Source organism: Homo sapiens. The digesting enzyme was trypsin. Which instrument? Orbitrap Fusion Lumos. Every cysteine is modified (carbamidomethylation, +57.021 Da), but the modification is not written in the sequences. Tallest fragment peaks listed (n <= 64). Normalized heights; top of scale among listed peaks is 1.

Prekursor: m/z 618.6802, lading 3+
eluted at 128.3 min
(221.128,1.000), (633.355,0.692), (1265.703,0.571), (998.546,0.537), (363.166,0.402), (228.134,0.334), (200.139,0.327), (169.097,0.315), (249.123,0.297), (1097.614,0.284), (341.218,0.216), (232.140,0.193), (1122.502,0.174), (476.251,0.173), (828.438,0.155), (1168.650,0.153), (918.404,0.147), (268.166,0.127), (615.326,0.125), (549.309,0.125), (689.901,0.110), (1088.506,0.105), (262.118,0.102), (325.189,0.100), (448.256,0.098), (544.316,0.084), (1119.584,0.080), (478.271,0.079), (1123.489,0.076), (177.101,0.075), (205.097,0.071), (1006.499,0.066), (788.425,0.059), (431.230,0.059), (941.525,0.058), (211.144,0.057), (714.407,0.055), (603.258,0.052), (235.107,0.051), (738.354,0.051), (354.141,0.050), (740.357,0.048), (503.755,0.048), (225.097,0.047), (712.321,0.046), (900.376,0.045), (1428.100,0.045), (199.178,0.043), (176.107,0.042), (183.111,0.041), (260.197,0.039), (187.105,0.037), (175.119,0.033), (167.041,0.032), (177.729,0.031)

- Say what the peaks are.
  internal-PA 169.10
internal-NL-CO 200.14
internal-IP 211.14
a2 221.13
internal-HS 225.10
internal-NL 228.13
b2 249.12
y2 260.20
internal-FN 262.12
internal-PAV 268.17
internal-PAVG 325.19
internal-NLI 341.22
b3 363.17
a4 448.26
b4 476.25
y4 478.27
y10(2+) 549.31
y5 615.33
y12(2+) 633.36
y13(2+) 689.90
y7 828.44
y8 941.53
y9 998.55
y10 1097.61
y11 1168.65
y12 1265.70

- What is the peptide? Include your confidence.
  - TFNLIPAVGLNVHSMLK	very strong, 99%